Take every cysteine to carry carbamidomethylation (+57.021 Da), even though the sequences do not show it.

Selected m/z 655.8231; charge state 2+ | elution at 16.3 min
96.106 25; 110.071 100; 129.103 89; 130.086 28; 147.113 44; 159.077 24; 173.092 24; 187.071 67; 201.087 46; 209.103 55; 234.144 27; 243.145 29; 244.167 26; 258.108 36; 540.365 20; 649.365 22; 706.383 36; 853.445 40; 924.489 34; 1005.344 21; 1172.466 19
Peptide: GEAEAFGYNKPK (99%)
Mods: none | Monoisotopic mass: 1309.6303 Da | Bond coverage: 8 of 11 | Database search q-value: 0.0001 | Precursor neutral mass: 1309.632 Da | Order taken from the database: G1-E2, Y8-K10
Matched peaks:
mz,ion
129.103,y1-H2O
130.086,y1-NH3
147.113,y1
159.077,a2
173.092,internal-EA-CO
187.071,b2
201.087,internal-EA
243.145,internal-NK
244.167,y2
258.108,b3
649.365,y5
706.383,y6
853.445,y7
924.489,y8

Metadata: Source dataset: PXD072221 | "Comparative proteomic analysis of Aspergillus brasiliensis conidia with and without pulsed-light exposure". Species: Aspergillus brasiliensis CBS 101740. Recorded for this sample: strain: CBS 101740; material: conidia; treatment: pulsed light; dose: 1.24 J/cm2. Digested with trypsin. Analysis was carried out on Q Exactive HF.